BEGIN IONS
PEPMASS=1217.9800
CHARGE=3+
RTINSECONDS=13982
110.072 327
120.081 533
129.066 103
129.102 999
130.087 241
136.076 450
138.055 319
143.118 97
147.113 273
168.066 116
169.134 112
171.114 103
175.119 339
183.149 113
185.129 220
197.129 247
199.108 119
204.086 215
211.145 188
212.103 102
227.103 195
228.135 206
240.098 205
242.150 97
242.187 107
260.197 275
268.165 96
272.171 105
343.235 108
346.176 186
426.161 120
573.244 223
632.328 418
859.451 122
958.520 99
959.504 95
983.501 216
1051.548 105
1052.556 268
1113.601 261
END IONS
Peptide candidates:
1. KLTPFTIQENLNLALNSASAIGC(+57.02)HVVNIGAEDLK selected as M+1 - tentative, 60%
Precursor neutral mass: 3650.918 Da (M+1 peak)
What each peak is: y1 (147.113), y2 (260.197), y6 (632.328), y8 (859.451), y9 (958.520), b2 (242.187), b3 (343.235), y1-H2O (129.102), y1-NH3 (130.087), int. AIG (242.150), int. TPF (346.176), Imm-H (110.072), Imm-F (120.081)

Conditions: organism=Homo sapiens. Sample conditions: material: peripheral blood mononuclear cells; treatment: inflammatory stimulation; extract: cytoplasmic protein fraction; method: Q Exactive, shotgun LC-MS/MS. Peptides were produced with trypsin as the protease. Frag. method: HCD.